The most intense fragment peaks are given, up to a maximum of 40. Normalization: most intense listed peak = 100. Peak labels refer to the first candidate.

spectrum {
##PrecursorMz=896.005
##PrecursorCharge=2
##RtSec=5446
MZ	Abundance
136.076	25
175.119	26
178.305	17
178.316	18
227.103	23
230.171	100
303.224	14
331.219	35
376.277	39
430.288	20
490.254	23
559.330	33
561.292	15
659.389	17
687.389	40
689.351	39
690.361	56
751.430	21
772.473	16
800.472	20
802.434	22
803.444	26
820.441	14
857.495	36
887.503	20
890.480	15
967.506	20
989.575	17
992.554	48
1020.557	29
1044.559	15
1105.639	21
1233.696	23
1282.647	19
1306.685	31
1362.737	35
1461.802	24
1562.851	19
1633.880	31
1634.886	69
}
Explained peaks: y1 376.277, y6 989.575, b2 490.254, b3 561.292, b4 689.351, b5 802.434, b7 1044.559, intact tag 230.171
Assignment: (+229.16)-MEAQILELEEK(+229.16)
Estimated confidence: confident, 99%
Other candidates: none close
Mods: a TMT 6/10/11-plex tag on the N-terminus and a TMT 6/10/11-plex tag on K11; Molecular formula: C73[13C]8H137N15[15N]2O25S; Share of listed intensity explained: 24%; Cleavages seen: 6 of 10; Order taken from the database: M1-E2, L6-E7, L8-E10
Further peaks fit a co-eluting peptide: (+229.16)-TVEQLGYITALAQR (2+), giving y1 175.119, b2 430.288, b3 559.330, y6 659.389, b4 687.389, y7 772.473, b5 800.472, b6 857.495, y9 992.554, b7 1020.557, y10 1105.639, y11 1233.696, y12 1362.737, y13 1461.802

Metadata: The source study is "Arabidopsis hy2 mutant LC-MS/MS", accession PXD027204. The sample is from Arabidopsis thaliana. Conditions of this sample: strain: Col-4; material: seedlings; genotype: wild type; medium: half-strength Murashige and Skoog, 1% sucrose, agar; fraction: 5. Proteins were digested with trypsin. Instrument and fragmentation method: Orbitrap Fusion Lumos, HCD.